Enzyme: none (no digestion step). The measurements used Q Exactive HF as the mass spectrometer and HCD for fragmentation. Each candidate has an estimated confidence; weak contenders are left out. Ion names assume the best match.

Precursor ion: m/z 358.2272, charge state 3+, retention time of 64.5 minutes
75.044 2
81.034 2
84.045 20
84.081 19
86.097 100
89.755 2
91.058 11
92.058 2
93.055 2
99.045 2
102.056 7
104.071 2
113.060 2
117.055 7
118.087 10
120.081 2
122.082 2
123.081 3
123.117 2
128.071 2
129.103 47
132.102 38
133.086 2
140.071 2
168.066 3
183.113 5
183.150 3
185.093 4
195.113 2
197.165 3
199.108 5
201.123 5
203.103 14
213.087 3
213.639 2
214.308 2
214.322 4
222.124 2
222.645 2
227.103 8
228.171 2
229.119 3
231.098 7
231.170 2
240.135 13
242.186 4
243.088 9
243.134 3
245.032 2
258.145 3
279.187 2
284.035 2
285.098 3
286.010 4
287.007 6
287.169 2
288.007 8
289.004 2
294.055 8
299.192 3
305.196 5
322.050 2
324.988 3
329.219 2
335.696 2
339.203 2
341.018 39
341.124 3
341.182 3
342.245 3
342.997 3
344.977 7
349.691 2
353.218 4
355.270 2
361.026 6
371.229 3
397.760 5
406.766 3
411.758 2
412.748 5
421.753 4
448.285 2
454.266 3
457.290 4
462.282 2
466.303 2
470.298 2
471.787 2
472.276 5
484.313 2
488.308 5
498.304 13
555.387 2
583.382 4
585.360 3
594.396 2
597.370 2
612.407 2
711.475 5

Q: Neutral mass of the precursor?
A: The neutral mass is 1071.660 Da, from (m/z − 1.00728) × 3.

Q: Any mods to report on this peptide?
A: No.

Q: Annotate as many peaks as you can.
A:
84.045  Imm-E-H2O
84.081  Imm-K-NH3
86.097  Imm-L/I
102.056  Imm-E
132.102  y1
203.103  a2
213.087  b2-H2O
231.098  b2
231.170  y2
341.182  b3-H2O
353.218  internal EKL-H2O
355.270  internal KLL
371.229  internal EKL
412.748  b7-H2O++
421.753  b7++
454.266  b4-H2O
462.282  b8-H2O++
470.298  y4-H2O
472.276  b4
484.313  internal EKLL
488.308  y4
583.382  y5-H2O
585.360  b5

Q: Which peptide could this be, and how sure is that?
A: TEKLLKEVL
Chance of being right: 95%
Next best: KEILTLKEV (5%)

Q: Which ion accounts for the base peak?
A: mz=86.097; ion=Imm-L/I; description=the immonium ion of leucine or isoleucine

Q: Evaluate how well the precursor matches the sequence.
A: The calculated m/z comes out at 358.2253, for an error of +5.4 ppm.